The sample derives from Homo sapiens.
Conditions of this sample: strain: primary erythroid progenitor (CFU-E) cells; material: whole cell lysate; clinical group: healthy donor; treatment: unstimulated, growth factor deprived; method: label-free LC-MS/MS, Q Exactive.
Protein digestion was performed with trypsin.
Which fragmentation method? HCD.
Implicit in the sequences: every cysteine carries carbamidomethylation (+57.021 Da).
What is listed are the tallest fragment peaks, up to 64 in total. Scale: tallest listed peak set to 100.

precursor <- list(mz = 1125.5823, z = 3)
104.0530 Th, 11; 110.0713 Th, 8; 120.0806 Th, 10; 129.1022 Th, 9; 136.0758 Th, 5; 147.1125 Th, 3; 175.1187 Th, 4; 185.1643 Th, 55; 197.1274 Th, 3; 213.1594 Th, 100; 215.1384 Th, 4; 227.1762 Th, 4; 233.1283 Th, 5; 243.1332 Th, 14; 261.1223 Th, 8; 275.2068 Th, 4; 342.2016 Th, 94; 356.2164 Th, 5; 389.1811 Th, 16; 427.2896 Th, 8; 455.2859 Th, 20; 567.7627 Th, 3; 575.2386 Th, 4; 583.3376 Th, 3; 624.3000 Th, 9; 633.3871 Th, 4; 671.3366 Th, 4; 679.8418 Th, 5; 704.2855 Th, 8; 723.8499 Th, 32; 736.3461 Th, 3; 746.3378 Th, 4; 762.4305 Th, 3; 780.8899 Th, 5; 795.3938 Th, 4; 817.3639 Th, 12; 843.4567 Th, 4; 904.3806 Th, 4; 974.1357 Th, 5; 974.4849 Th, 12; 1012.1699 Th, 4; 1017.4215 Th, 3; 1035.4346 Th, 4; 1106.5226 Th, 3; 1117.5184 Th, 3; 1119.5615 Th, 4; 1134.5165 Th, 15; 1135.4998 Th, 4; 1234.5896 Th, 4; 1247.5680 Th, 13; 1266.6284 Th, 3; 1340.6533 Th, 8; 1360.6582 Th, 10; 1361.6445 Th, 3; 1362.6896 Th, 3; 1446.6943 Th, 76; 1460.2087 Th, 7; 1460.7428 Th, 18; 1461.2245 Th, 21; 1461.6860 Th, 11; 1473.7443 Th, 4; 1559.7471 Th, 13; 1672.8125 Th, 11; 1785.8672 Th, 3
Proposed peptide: VLELPYQGEELSMVILLPDDIEDESTGLKK via the M+1 peak, highly likely
Modified residues: none | Elemental formula: C150H245N33O52S | Share of listed intensity explained: 65% | Taxon: Homo sapiens
Peak assignments:
m/z 213.1594: b2
m/z 342.2016: b3
m/z 1446.6943: y13
m/z 185.1643: a2
m/z 723.8499: y13^2
m/z 455.2859: b4
m/z 389.1811: internal-PYQ
m/z 243.1332: internal-LE
m/z 104.0530: imm(M)
m/z 129.1022: y1-H2O
m/z 427.2896: a4
m/z 261.1223: internal-PY
m/z 704.2855: internal-PYQGEE
m/z 233.1283: internal-PY-CO
m/z 356.2164: internal-LEL
m/z 136.0758: imm(Y)
m/z 843.4567: b7
m/z 275.2068: y2
m/z 215.1384: internal-LE-CO
m/z 633.3871: y6
m/z 1119.5615: precursor-NH3^3
m/z 227.1762: internal-IL
m/z 147.1125: y1
m/z 762.4305: y7